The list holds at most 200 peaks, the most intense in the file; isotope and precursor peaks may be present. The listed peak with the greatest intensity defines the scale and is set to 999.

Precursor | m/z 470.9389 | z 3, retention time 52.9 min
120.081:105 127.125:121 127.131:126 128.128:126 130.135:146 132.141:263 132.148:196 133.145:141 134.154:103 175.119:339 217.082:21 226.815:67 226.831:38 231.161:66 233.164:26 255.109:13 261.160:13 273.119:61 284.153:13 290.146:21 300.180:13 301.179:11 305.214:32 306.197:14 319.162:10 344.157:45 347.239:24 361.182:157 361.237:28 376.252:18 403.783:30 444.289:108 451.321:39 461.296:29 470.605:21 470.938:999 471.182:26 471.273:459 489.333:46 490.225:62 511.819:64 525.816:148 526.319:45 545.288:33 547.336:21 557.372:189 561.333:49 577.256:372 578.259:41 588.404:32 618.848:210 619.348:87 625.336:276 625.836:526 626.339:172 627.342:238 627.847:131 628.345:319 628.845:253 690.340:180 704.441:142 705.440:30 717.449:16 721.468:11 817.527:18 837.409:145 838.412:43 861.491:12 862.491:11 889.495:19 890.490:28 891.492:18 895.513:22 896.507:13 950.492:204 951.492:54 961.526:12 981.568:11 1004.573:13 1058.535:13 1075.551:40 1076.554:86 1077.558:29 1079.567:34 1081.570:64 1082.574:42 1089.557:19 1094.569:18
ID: (tmtpro)-RLFISEADR
Probability: 99%
Mods: a TMTpro tag on the N-terminus | Intensity explained: 65% | Protein match: Serine protein kinase (prkA, Q6MR70) | Residues the ladder does not order: none
Assigned peaks: p^3 = 470.94, p^3 13C = 471.27, y(5) = 577.26, y(1) = 175.12, reporter = 132.14, b(8)^2 = 618.85, y(8) = 950.49, reporter = 132.15, b(2)-NH3 = 557.37, y(6) = 690.34, y(3) = 361.18, b(6)^2 = 525.82, reporter = 130.14, y(7) = 837.41, b(3)-NH3 = 704.44, reporter = 133.15, reporter = 128.13, reporter = 127.13, reporter = 127.13, imm. F = 120.08, reporter = 134.15, b(8)^2 13C = 619.35, b(1)^2 = 231.16, y(4) = 490.23, y(2)-NH3 = 273.12, y(8) 13C = 951.49, b(7)^2 = 561.33, b(6)^2 13C = 526.32, y(3)-NH3 = 344.16, y(7) 13C = 838.41, y(5) 13C = 578.26, intact tag = 305.21, b(3)-NH3 13C = 705.44, b(5)^2 = 461.30, b(3)^2 = 361.24, internal LF-CO = 233.16, y(2) = 290.15, internal SE = 217.08, b(4)-NH3 = 817.53, internal LF = 261.16, b(3) = 721.47

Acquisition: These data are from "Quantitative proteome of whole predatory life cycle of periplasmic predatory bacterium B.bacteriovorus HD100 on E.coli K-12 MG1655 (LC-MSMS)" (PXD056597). Origin (species): Bdellovibrio bacteriovorus HD100. Experimental condition: strain: HD100 and K-12 MG1655; material: cell pellet; genotype: wild type; medium: Ca/HEPES buffer. The digest was prepared with trypsin. Measured on Orbitrap Fusion Lumos.